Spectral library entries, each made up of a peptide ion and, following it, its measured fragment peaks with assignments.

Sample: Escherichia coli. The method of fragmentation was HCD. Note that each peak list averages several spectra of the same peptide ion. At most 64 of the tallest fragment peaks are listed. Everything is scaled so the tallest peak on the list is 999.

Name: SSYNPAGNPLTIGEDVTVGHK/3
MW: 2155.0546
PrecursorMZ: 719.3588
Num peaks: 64
169.10 215
169.13 138
171.15 189
175.07 110 b2
183.15 198
187.07 114
187.14 108
197.13 145
199.14 348
211.14 188
212.10 97
226.12 162 internal PAG
227.10 95
228.13 127
229.12 145
229.16 191
230.11 116
233.09 144
233.13 183
240.13 147
244.13 186
251.10 93
261.09 91
261.12 320
278.11 445
284.17 91 y2
294.18 111
314.17 192
320.12 370 b3-18
325.23 110
326.17 314
338.13 90 b3
341.19 217 y3
360.19 265
407.15 120
439.26 267
452.18 118 b4
461.24 114
489.23 742
533.27 99
541.31 189 y5
556.33 154
570.31 204
574.33 331
602.32 438
633.34 125
640.38 145 y6
651.35 102
674.36 94 y13-18(2+)
683.37 206 y13(2+)
716.37 268
755.41 143 y7
774.31 167 b8-17
787.41 184
791.33 142 b8
844.44 102 y17-17(2+)
852.95 507 y17(2+)
884.45 160 y8
941.47 999 y9
1054.55 420 y10
1138.61 129
1139.61 349
1155.60 567 y11
1365.74 438 y13
Assignment confidence: secure

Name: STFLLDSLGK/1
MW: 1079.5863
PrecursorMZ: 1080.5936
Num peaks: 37
84.08 103 imm K-17
86.10 420 imm L/I
97.37 381
110.07 55
114.74 57
120.07 79
120.08 668 imm F
129.10 136 y1-18
147.11 78 y1
148.89 63
186.12 103 y2-18
204.13 464 y2
233.17 72 internal FL-28
261.16 126 internal FL
276.29 69
317.22 311 y3
318.14 999
336.16 799 b3
404.25 744 y4
421.25 208 a4
431.23 80
449.24 700 b4
489.27 260 internal FLLD
518.26 75
519.28 505 y5
526.30 82
539.02 60
544.31 104 b5-18
562.32 280 b5
631.34 111
632.36 329 y6
633.28 73
651.30 68
745.44 87 y7
746.37 143 b7-18
764.37 75
892.51 91 y8
Assignment confidence: secure

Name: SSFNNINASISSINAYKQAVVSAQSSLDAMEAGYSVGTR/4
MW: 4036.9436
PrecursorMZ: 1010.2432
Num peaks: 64
304.13 57 b3-18
333.19 342 y3
432.26 198 y4
519.29 431 y5
526.34 73
531.24 63
533.20 93 b5-17
550.23 98 b5
618.28 71
629.26 59
646.28 150 b6-17
663.31 199 b6
682.35 322 y6
689.30 90
704.36 54
739.37 999 y7
760.34 81
775.41 56
776.90 64
777.39 79
788.38 66
810.41 752 y8
831.36 83 b8-17
848.39 121 b8
859.42 64
921.44 69 y9-18
939.45 727 y9
948.48 74
952.52 69
963.49 56
997.49 94 y29(3+)
1001.03 49
1006.00 121 b19(2+)
1013.48 54
1030.50 104 b10-18
1033.54 90
1046.55 64
1047.03 76 b20-17(2+)
1055.54 122 b20(2+)
1070.50 524 y10
1096.56 74 b21-17(2+)
1105.07 84 b21(2+)
1118.55 52
1135.55 50
1139.58 53 b22-18(2+)
1141.53 329 y11
1157.60 49
1162.62 62
1175.61 59
1238.55 54 y12-18
1239.59 55
1256.56 596 y12
1260.69 67
1276.63 71
1299.68 60
1317.66 64 y38(3+)
1348.69 54
1369.64 154 y13
1449.73 74
1456.68 132 y14
1458.71 56
1520.75 49
1543.71 152 y15
1546.82 83
Assignment confidence: secure

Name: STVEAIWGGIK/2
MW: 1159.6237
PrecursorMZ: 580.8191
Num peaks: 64
84.04 74 imm E-18
84.08 222 imm K-17
86.10 999 imm L/I
96.39 50
98.06 78
101.07 38
102.06 75 imm E
104.05 49
110.07 104
112.05 68
116.07 264
120.08 334
129.10 345 y1-18
130.09 144 y1-17
136.06 42
136.08 74
141.10 28
143.08 183
143.12 63 internal GI-28
147.11 271 y1
152.06 48
157.13 66 internal AI-28
159.09 150 imm W
161.09 192 a2
169.13 35
171.08 191 b2-18
171.11 32 internal GI
171.15 176
173.13 136 internal TV-28
175.12 54
183.11 53 internal TV-18
183.15 32
185.13 35 internal AI
187.14 39
189.09 188 b2
197.13 40
199.14 75
199.18 115
201.09 64 internal EA
201.12 182 internal TV
211.14 41
215.14 40
218.15 30
219.15 51
225.12 29
227.18 31
229.12 171 internal VE
242.15 59
243.13 30
244.11 42 internal WG
260.20 61 y2
270.14 168 b3-18
300.15 84 internal VEA
301.13 120 internal WGG
317.22 79 y3
374.24 208 y4
386.22 69
407.27 33
432.28 50
560.32 221 y5
673.40 76 y6
744.44 148 y7
873.48 114 y8
972.55 39 y9
Assignment confidence: secure